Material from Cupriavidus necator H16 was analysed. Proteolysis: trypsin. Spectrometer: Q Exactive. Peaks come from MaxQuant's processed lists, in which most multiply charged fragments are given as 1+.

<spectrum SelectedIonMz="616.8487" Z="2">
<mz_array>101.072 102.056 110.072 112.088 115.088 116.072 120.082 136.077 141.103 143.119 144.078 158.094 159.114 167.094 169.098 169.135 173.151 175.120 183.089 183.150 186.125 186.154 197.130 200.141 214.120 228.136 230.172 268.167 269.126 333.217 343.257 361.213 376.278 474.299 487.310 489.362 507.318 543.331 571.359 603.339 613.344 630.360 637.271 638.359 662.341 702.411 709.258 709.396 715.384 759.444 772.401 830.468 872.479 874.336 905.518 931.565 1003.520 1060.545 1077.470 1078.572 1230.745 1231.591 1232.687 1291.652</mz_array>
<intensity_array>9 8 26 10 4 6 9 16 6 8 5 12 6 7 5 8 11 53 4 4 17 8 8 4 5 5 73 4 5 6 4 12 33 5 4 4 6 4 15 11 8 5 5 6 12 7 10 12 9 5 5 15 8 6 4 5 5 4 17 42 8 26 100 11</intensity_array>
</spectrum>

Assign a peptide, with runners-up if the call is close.
[TMT6plex]-MLEVAGVER - 0.99

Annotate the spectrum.
y1 175.120, y6 630.360, y8 872.479, b1 361.213, b2 474.299, b3 603.339, b4 702.411, b6 830.468, y1-NH3 158.094, a1 333.217, prec 1232.687, Imm-E 102.056, Imm-R-NH3 112.088, intact tag 230.172

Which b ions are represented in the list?
b1, b2, b3, b4 and b6.

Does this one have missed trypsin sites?
Count: 0.

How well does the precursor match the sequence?
That is an error of +2.5 ppm, since the calculated m/z is 616.8472.

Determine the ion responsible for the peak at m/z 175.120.
Peak at m/z 175.120, assigned y1: the last residue (R), charge 1+.